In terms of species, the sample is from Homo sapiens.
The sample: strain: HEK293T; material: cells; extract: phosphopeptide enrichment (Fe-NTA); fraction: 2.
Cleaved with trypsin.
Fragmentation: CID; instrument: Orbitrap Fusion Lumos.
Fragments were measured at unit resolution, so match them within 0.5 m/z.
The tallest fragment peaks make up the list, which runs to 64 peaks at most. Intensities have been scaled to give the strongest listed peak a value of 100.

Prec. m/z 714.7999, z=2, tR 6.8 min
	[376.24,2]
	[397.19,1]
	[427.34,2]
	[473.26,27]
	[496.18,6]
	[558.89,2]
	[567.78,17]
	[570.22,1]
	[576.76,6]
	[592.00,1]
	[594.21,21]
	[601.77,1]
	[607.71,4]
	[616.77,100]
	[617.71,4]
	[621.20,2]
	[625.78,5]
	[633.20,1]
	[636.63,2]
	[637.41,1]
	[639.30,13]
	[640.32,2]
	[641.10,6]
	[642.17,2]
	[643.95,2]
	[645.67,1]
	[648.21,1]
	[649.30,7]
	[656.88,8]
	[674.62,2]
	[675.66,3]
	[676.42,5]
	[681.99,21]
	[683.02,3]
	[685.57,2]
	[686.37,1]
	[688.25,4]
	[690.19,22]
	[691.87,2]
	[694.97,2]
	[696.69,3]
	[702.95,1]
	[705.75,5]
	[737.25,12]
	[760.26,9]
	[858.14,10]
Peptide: [TMT6plex]-S[Phospho]QS[Phospho]PS[Phospho]PK[TMT6plex]
Est. probability: 99%
Mods: a TMT 6/10/11-plex tag on the N-terminus, phosphorylation on S1, phosphorylation on S3, phosphorylation on S5 and a TMT 6/10/11-plex tag on K7 | Molecular formula: C46[13C]8H94N11[15N]2O25P3 | Calculated monoisotopic mass: 1427.5906 Da | Precursor mass error: -3.7 ppm | Matched intensity: 26% | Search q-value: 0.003 | Protein match: Protein SCAF11 (SCAF11, Q99590) | Residues: 830-836 | Species: Homo sapiens | Neutral mass: 1427.585 Da | Order taken from the database: S1-S3, P4-S5
Ion assignments: {"473.26": "y2", "594.21": "b3-98", "639.30": "y4-98", "737.25": "y4", "858.14": "b5-98", "705.75": "precursor-18^2", "376.24": "y1", "427.34": "b2-98"}